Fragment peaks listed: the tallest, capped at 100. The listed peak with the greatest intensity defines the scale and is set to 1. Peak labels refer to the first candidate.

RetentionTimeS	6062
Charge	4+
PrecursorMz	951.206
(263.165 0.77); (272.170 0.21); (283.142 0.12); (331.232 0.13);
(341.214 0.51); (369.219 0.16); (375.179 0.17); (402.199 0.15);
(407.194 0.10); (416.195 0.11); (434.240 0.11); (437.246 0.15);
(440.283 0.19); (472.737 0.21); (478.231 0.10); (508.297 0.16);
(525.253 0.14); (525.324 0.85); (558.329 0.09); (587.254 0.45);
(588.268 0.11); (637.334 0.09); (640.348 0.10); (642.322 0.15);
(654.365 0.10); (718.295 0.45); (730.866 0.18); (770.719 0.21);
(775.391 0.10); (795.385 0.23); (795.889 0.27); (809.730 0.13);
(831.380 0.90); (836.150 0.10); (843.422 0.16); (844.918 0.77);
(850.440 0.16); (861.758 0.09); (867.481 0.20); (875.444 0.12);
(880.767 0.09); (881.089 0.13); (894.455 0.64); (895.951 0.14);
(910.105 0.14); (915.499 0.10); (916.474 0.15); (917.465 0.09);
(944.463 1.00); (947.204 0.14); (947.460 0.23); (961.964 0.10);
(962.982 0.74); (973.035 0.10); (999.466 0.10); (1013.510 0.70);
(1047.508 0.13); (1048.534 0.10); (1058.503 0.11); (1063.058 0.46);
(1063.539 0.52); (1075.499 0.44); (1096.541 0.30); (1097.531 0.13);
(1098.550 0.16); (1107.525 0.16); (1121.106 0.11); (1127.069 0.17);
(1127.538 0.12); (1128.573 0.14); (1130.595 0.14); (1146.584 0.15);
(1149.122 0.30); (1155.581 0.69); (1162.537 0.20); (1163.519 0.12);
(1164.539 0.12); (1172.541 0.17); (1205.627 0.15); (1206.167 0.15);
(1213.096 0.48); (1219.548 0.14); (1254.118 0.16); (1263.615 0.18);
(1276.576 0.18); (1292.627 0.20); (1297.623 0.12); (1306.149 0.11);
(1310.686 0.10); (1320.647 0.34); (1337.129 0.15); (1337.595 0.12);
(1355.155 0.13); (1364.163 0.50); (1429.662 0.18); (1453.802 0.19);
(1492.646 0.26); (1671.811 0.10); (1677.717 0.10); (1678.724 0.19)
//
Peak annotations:
272.17,y2 +PR
525.32,y4 +PR
263.17,y4++
654.37,y5 +E
867.48,y8 +AAA
434.24,y8++
730.87,y13++
795.39,y14++ +E
844.92,y15++ +V
894.46,y16++ +V
962.98,y17++ +H
642.32,y17+++
1013.51,y18++ +T
1063.06,y19++ +V
1098.55,y20++ +A
1127.07,y21++ +G
1155.58,y22++ +G
770.72,y22+++
1213.10,y23++ +D
1263.62,y24++ +T
861.76,y25+++ +G
1320.65,y26++ +G
880.77,y26+++
1364.16,y27++ +S
1429.66,y28++ +M
375.18,b3 +SMR
587.25,b5 +PD
718.30,b6 +M
831.38,b7 +I
416.20,b7++
944.46,b8 +L
472.74,b8++
1075.50,b9 +M
1162.54,b10 +S
1219.55,b11 +G
1276.58,b12 +G
1492.65,b14 +TD
1677.72,b17 +GGA
508.30,y4-NH3
637.33,y5-NH3
850.44,y8-NH3
1671.81,y15-NH3
1146.58,y22-H2O++
1355.16,y27-H2O++
407.19,b7-H2O++
916.47,a8
1047.51,a9
437.25,internal VTHV
795.89,y14++ M+1
1678.72,b17 M+1
First choice: SMRPDMILMSGGTDGGAVTHVVEMAEYVAAAEPRPR
Estimated probability: 0.99
PTMs: none
Elemental formula: C160H261N47O52S4
Calculated monoisotopic mass: 3800.8107 Da
Taxon: Nitrospira moscoviensis
Neutral mass: 3800.795 Da

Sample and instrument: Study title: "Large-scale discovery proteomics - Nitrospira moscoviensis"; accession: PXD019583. The sample analysed here came from Nitrospira moscoviensis. Digestion: trypsin. Source instrument: Q Exactive.